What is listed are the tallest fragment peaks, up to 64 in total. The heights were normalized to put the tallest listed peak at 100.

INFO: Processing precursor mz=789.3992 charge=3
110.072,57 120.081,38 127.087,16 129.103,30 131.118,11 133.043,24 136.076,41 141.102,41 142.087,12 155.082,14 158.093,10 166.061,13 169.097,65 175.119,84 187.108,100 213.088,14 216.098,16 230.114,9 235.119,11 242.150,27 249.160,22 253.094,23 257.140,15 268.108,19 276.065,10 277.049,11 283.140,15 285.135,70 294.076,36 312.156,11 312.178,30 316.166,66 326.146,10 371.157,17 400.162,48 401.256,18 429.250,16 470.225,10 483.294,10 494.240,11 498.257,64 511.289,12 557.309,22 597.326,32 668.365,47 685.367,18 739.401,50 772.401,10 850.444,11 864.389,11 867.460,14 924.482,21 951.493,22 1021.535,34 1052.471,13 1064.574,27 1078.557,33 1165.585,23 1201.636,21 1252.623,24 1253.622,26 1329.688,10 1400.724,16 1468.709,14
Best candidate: DVPAFLQQSQSSGPGQAAVWHR (confidence 99%)
Modified residues: none; Chemical formula: C104H156N32O32; Error: +8.2 ppm; Explained intensity: 61%; Cleavages seen: 13 of 21; Source protein: 26S proteasome non-ATPase regulatory subunit 13 (Psmd13, Q9WVJ2); Residues: 3-24; Neutral mass: 2365.176 Da; Stretches of unproven order: D1-P3, A4-Q10
Ions assigned:
  175.119 y1
  312.178 y2
  498.257 y3
  597.326 y4
  668.365 y5
  739.401 y6
  867.460 y7
  924.482 y8
  1021.535 y9
  1078.557 y10
  1165.585 y11
  1252.623 y12
  312.156 b3
  158.093 y1-NH3
  187.108 a2
  127.087 internal GP-CO
  141.102 internal PA-CO
  155.082 internal GP
  169.097 internal PA
  216.098 internal QS
  242.150 internal LQ
  283.140 internal PGQ
  316.166 internal PAF
  429.250 internal PAFL
  557.309 internal PAFLQ
  685.367 internal PAFLQQ
  110.072 H immonium
  120.081 F immonium
  1253.622 y12 M+1

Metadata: The sample was taken from Mus musculus. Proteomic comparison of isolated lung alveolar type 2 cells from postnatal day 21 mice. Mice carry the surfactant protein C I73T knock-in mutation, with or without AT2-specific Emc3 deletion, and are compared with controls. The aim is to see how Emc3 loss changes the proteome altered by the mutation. The sample: strain: C57BL/6J; material: isolated lung alveolar type 2 cells; genotype: wild type (WT/CreERT). Protein digestion was performed with trypsin. The instrument in this experiment was Q Exactive HF; ions were fragmented by HCD.